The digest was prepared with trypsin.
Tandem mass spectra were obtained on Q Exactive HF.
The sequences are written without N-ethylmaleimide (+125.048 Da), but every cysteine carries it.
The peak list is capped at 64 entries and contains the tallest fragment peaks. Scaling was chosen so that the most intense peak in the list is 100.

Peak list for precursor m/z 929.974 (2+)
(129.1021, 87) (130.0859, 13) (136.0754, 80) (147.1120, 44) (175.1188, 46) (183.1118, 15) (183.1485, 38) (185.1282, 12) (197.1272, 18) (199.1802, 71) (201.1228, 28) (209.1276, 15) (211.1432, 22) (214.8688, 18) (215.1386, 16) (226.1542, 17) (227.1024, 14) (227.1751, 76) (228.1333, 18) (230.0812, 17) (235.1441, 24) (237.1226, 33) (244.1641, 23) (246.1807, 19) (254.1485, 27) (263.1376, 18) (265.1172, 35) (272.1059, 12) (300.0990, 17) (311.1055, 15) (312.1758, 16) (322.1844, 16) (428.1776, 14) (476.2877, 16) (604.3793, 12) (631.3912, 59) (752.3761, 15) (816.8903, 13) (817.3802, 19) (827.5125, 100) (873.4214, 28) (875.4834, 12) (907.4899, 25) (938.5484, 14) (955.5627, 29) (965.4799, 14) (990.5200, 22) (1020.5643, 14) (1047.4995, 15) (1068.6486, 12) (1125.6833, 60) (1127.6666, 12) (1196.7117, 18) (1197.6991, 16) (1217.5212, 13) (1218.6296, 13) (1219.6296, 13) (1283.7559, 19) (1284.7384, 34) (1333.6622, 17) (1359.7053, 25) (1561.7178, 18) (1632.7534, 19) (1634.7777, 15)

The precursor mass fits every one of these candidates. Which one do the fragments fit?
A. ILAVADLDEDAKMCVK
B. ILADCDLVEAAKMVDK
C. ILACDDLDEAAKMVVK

C
The b and y ions that match come to 7 for A, 8 for B and 12 for C.

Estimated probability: 90%
Assigned peaks:
129.1021	y1-H2O
227.1751	b2
199.1802	a2
147.1120	y1
873.4214	y15²⁺
990.5200	y9
1632.7534	y14
246.1807	y2
1561.7178	y13
1333.6622	y12
476.2877	y4
1219.6296	y11+i
816.8903	y14²⁺
130.0859	y1-NH3
1218.6296	y11
604.3793	y5